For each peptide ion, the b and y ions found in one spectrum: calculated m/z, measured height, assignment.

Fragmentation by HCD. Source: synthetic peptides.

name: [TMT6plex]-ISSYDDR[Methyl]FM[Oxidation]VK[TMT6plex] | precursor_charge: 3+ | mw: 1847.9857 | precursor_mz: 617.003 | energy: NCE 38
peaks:
311.693 | 10 = y3++
343.254 | 340 = b1
376.276 | 380 = y1
430.286 | 160 = b2
470.286 | 170 = y5++
475.344 | 350 = y2
517.318 | 160 = b3
527.799 | 550 = y6++
540.780 | 130 = b7++
585.313 | 20 = y7++
614.314 | 30 = b8++
622.380 | 90 = y3
680.382 | 130 = b4
710.361 | 20 = y9++
753.877 | 70 = y10++
769.448 | 50 = y4
795.409 | 1000 = b5
910.436 | 320 = b6
1473.724 | 30 = b10

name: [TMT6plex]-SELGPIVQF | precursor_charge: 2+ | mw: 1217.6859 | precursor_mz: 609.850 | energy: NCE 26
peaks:
166.086 | 40 = y1
294.145 | 190 = y2
393.213 | 50 = y3
446.245 | 30 = b2
559.329 | 60 = b3
603.350 | 20 = y5
616.350 | 270 = b4
713.403 | 30 = b5
826.487 | 1000 = b6
925.556 | 790 = b7
1053.614 | 40 = b8

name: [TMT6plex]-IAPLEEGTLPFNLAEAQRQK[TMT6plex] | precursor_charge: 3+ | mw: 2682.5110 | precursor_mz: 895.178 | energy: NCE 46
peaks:
343.254 | 1000 = b1
376.276 | 230 = y1
414.291 | 900 = b2
430.269 | 60 = y5++
504.334 | 160 = y2
511.344 | 60 = b3
624.428 | 270 = b4
753.471 | 280 = b5
765.933 | 80 = y11++
859.531 | 130 = y5
882.513 | 90 = b6
939.535 | 110 = b7
988.574 | 40 = y6
1040.583 | 80 = b8
1059.611 | 60 = y7
1172.695 | 50 = y8
1286.738 | 50 = y9
1433.806 | 30 = y10
1530.859 | 80 = y11

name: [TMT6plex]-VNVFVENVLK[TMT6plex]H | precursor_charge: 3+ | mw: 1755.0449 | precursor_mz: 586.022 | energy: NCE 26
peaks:
156.077 | 950 = y1
257.171 | 160 = y2++
313.713 | 360 = y3++
329.239 | 40 = b1
363.247 | 140 = y4++
420.269 | 320 = y5++
443.282 | 40 = b2
484.790 | 160 = y6++
513.335 | 660 = y2
534.324 | 120 = y7++
542.350 | 240 = b3
607.858 | 30 = y8++
626.419 | 760 = y3
689.418 | 380 = b4
714.414 | 20 = y10++
725.487 | 70 = y4
788.487 | 320 = b5
800.995 | 1000 = b10++
839.530 | 80 = y5
917.529 | 220 = b6
968.573 | 60 = y6
1031.572 | 180 = b7
1067.641 | 20 = y7
1130.641 | 100 = b8
1243.725 | 20 = b9

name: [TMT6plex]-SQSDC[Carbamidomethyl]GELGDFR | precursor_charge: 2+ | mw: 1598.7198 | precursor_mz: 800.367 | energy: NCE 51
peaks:
175.119 | 750 = y1
317.202 | 270 = b1
322.187 | 1000 = y2
437.214 | 10 = y3
445.261 | 160 = b2
477.211 | 20 = y8++
532.293 | 70 = b3
607.320 | 30 = y5
647.320 | 250 = b4
807.350 | 50 = b5
864.372 | 60 = b6
953.415 | 10 = y8
993.414 | 20 = b7

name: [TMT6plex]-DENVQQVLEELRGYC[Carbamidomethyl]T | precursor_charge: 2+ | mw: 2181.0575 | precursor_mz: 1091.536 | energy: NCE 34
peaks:
280.096 | 260 = y2
345.197 | 1000 = b1
443.159 | 20 = y3
474.240 | 610 = b2
500.181 | 10 = y4
588.283 | 950 = b3
656.282 | 110 = y5
687.351 | 550 = b4
769.366 | 420 = y6
815.410 | 450 = b5
841.949 | 200 = b12++
870.460 | 40 = b13++
898.409 | 210 = y7
943.468 | 450 = b6
951.992 | 80 = b14++
1027.451 | 130 = y8
1032.007 | 90 = b15++
1042.537 | 300 = b7
1140.535 | 200 = y9
1155.621 | 140 = b8
1239.604 | 150 = y10
1284.663 | 110 = b9
1367.662 | 130 = y11
1413.706 | 80 = b10
1495.721 | 150 = y12
1526.790 | 20 = b11
1594.789 | 70 = y13
1708.832 | 70 = y14
1837.875 | 50 = y15

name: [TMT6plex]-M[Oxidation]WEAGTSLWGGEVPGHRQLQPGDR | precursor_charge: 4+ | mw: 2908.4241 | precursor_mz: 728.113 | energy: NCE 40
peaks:
175.119 | 500 = y1
347.167 | 40 = y3
377.206 | 70 = b1
444.220 | 180 = y4
485.265 | 30 = y8++
553.794 | 30 = y9++
563.285 | 90 = b2
572.279 | 20 = y5
630.831 | 370 = y11++
680.366 | 270 = y12++
685.363 | 70 = y6
692.328 | 250 = b3
744.887 | 50 = y13++
763.365 | 170 = b4
773.398 | 220 = y14++
801.908 | 1000 = y15++
813.421 | 120 = y7
820.386 | 180 = b5
894.948 | 520 = y16++
921.434 | 70 = b6
951.490 | 80 = y17++
995.006 | 40 = y18++
1008.466 | 180 = b7
1121.550 | 100 = b8

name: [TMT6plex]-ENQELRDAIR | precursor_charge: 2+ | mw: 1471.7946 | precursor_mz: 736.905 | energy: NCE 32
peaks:
175.119 | 1000 = y1
359.240 | 940 = y3
473.256 | 50 = b2
474.267 | 170 = y4
557.802 | 550 = y9++
601.314 | 70 = b3
649.849 | 260 = b9++
730.357 | 320 = b4
743.452 | 160 = y6
999.542 | 100 = b6
1114.569 | 760 = b7
1185.606 | 60 = b8
1298.690 | 370 = b9

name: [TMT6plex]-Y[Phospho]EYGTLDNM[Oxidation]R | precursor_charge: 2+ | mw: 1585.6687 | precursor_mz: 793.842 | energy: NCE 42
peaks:
175.119 | 1000 = y1
436.197 | 150 = y3
473.200 | 700 = b1
602.242 | 760 = b2
765.306 | 400 = b3
822.327 | 400 = b4
923.375 | 240 = b5
1036.459 | 100 = b6
1151.486 | 430 = b7
1265.529 | 80 = b8

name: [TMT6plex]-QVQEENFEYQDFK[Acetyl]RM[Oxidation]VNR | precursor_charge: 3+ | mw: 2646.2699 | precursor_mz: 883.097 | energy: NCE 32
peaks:
120.081 | 390 = imm. F
175.119 | 690 = y1
289.162 | 140 = y2
358.229 | 1000 = b1
388.230 | 130 = y3
457.297 | 570 = b2
504.774 | 680 = y7++
535.266 | 70 = y4
562.287 | 30 = y8++
585.356 | 470 = b3
707.848 | 170 = y10++
714.398 | 410 = b4
843.441 | 430 = b5
902.925 | 60 = y13++
957.484 | 480 = b6
967.447 | 60 = y14++
1057.013 | 90 = b14++
1095.997 | 40 = y16++
1104.552 | 130 = b7
1145.531 | 60 = y17++
1233.595 | 270 = b8
1237.086 | 80 = b17++
1639.744 | 60 = b11

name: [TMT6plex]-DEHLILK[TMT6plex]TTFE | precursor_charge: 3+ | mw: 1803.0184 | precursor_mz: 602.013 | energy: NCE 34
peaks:
148.060 | 40 = y1
295.129 | 180 = y2
306.153 | 970 = b3++
345.197 | 140 = b1
362.695 | 1000 = b4++
396.177 | 10 = y3
419.237 | 340 = b5++
474.240 | 240 = b2
475.779 | 80 = b6++
497.224 | 10 = y4
611.299 | 820 = b3
654.408 | 300 = b7++
704.932 | 60 = b8++
724.383 | 210 = b4
755.456 | 40 = b9++
837.467 | 40 = b5
854.482 | 170 = y5
950.551 | 20 = b6
967.566 | 300 = y6
1080.650 | 120 = y7
1193.734 | 20 = y8

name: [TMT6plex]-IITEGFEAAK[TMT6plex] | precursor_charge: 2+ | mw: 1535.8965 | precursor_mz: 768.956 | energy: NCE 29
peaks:
343.254 | 960 = b1
376.276 | 330 = y1
447.313 | 280 = y2
456.338 | 790 = b2
518.350 | 450 = y3
557.386 | 340 = b3
647.393 | 210 = y4
686.429 | 610 = b4
743.450 | 150 = b5
794.461 | 160 = y5
851.482 | 650 = y6
890.518 | 260 = b6
980.525 | 340 = y7
1019.561 | 320 = b7
1081.573 | 780 = y8
1090.598 | 260 = b8
1161.635 | 220 = b9
1194.657 | 1000 = y9

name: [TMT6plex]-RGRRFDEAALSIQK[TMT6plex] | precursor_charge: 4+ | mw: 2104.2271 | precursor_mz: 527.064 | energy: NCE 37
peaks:
252.671 | 62 = y2++
339.868 | 94 = b6+++
376.276 | 906 = y1
382.883 | 31 = b7+++
406.562 | 94 = b8+++
430.241 | 156 = b9+++
467.935 | 156 = b10+++
496.946 | 94 = b11+++
504.334 | 1000 = y2
509.299 | 188 = b6++
577.327 | 62 = b13+++
609.339 | 31 = b8++
617.418 | 156 = y3
644.857 | 250 = b9++
701.399 | 125 = b10++
704.450 | 94 = y4
744.915 | 125 = b11++
801.457 | 31 = b12++